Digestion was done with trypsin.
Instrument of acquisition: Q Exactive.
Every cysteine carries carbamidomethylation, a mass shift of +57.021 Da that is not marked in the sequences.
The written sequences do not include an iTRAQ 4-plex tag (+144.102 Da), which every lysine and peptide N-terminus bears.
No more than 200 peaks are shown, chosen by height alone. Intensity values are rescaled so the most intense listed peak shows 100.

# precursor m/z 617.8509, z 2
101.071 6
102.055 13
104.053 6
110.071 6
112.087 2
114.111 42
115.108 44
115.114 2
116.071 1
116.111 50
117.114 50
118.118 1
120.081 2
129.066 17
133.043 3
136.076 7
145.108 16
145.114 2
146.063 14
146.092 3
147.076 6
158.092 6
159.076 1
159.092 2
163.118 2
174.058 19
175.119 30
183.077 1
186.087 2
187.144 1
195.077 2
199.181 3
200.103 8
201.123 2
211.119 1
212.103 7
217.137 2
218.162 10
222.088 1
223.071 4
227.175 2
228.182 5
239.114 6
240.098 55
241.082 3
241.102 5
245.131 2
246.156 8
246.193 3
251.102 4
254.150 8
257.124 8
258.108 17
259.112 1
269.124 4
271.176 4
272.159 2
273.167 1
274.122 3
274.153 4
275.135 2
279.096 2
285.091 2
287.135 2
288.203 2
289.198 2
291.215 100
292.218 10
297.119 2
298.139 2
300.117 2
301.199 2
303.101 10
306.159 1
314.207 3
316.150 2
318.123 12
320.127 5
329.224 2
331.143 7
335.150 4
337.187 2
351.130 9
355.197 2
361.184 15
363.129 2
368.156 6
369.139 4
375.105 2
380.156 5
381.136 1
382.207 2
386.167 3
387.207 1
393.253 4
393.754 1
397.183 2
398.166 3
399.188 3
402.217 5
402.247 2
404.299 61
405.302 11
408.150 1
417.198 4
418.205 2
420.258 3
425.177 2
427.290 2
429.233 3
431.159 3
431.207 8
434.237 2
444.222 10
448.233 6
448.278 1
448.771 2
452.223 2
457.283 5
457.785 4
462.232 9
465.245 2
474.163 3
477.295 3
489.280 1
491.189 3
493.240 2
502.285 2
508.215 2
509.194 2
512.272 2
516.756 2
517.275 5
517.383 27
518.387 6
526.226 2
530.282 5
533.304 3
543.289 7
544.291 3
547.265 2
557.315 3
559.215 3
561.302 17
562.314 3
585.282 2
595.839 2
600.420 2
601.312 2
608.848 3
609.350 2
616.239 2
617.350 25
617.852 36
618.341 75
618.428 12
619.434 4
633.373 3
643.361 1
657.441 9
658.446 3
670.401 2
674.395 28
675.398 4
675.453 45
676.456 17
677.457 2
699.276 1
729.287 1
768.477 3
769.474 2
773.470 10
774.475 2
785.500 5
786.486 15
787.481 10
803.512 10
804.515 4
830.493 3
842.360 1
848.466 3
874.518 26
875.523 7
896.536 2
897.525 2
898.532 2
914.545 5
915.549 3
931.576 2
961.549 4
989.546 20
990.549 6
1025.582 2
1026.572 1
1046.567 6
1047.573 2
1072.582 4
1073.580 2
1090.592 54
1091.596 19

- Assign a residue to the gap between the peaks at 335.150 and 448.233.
  Spacing 113.083 -> leucine or isoleucine (L/I), residue mass 113.084.

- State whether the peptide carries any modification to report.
  No, none to report.

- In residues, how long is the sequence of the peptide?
  9 amino acid residues.

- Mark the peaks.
  reporter = 117.11 | reporter = 116.11 | reporter = 115.11 | reporter = 114.11 | precursor^2+ = 617.85 | y1 = 175.12 | y7 = 874.52 | y8 = 989.55 | b4 = 561.30 | tag ion = 145.11 | b2 = 361.18 | y2-NH3 = 318.12 | b3-H2O = 444.22 | a1 = 218.16 | y6 = 773.47 | b3 = 462.23 | b1 = 246.16 | y3-NH3 = 431.21 | y7 isotope = 875.52 | b4-H2O = 543.29 | y8 isotope = 990.55 | y1-NH3 = 158.09 | y3 = 448.23 | y2 = 335.15 | imm(C(cam)) = 133.04 | b4-H2O isotope = 544.29 | a4 = 533.30 | internal DTVI = 429.23 | precursor-H2O^2+ = 608.85 | internal TVI = 314.21 | y6 isotope = 774.48 | internal DTV = 316.15 | internal DTV-H2O = 298.14 | reporter = 115.11 | precursor-H2O^2+ isotope = 609.35 | a3 = 434.24 | internal TVII = 427.29 | imm(R-NH3) = 112.09 | internal ILC = 387.21 | reporter isotope = 118.12

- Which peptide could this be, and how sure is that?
  TDTVIILCR (0.99)

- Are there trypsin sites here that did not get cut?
  The peptide contains none.